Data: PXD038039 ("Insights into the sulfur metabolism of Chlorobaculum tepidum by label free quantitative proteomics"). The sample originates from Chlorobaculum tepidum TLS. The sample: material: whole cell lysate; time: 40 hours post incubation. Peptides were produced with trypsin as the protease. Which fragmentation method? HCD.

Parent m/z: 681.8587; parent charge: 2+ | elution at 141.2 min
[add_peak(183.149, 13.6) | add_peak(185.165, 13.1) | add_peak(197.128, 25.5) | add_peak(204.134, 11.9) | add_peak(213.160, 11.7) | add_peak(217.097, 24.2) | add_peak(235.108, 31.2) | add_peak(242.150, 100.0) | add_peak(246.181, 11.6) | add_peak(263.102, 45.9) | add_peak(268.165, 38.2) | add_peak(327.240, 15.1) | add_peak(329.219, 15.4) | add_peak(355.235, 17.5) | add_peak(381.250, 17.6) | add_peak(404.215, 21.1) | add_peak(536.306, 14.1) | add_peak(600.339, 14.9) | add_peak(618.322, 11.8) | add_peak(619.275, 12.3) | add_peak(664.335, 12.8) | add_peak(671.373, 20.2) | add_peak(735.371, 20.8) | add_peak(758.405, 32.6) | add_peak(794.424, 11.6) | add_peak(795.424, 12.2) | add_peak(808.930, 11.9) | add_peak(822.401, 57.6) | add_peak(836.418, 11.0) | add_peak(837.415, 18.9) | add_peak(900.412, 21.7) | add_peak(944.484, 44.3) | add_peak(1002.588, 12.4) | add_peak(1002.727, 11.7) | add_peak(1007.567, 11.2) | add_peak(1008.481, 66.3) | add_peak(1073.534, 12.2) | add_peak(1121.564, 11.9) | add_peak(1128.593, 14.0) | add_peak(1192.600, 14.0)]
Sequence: AVALWSALM(ox)EAGK [99%]
PTMs: oxidation on M9 | Elemental formula: C61H99N15O18S | Explained intensity: 51% | Species: Chlorobaculum tepidum | Neutral mass: 1361.703 Da | Order not fixed by the main ion series: A1-V2, L8-M9, E10-A11, G12-K13
Identified fragments: 242.150 = b3, 1008.481 = y9, 822.401 = y8, 944.484 = y9-CH4SO, 758.405 = y8-CH4SO, 404.215 = y4, 735.371 = y7, 671.373 = y7-CH4SO, 355.235 = b4, 327.240 = a4, 600.339 = y6-CH4SO, 1192.600 = y11, 664.335 = y6, 1121.564 = y10, 204.134 = y2